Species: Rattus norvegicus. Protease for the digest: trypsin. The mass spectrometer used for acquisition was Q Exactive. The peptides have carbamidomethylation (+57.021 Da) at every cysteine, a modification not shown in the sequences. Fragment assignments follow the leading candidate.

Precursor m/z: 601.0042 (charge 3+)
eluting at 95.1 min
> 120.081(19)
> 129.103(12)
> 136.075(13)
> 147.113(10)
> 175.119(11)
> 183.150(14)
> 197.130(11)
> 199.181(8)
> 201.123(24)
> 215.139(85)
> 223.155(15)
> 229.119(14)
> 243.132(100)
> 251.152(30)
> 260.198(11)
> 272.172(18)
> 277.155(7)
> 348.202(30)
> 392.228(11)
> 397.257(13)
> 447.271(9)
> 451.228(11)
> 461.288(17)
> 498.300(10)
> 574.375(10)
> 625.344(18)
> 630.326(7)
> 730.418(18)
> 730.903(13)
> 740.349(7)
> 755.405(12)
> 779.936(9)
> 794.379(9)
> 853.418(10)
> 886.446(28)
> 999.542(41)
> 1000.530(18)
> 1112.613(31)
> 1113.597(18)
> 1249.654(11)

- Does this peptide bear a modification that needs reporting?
  Modifications to report: none.

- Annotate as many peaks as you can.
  {"129.103": "y1-H2O", "147.113": "y1", "197.130": "int(VP)", "201.123": "int(EV-CO)", "215.139": "a2", "223.155": "int(LH-CO)", "229.119": "int(EV)", "243.132": "b2", "251.152": "int(LH)", "260.198": "y2", "348.202": "int(PLH)", "397.257": "y3", "447.271": "int(VPLH)", "461.288": "int(PLHL)", "498.300": "y4", "574.375": "int(PLHLL)", "625.344": "y10²⁺", "730.418": "y12²⁺", "755.405": "y6", "779.936": "y13²⁺", "886.446": "y7", "999.542": "y8", "1112.613": "y9", "1249.654": "y10"}

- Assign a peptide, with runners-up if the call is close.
  IEVPLHLLMEQTHLK
Certainty: 0.99
Alternative assignments: none close

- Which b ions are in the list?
  b2.

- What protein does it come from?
  Heat shock protein 105 kDa (Hsph1, Q66HA8), residues 317 to 331.

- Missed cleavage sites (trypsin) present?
  None present.

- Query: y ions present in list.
  y1, y2, y3, y4, y6, y7, y8, y9, y10, y12 and y13.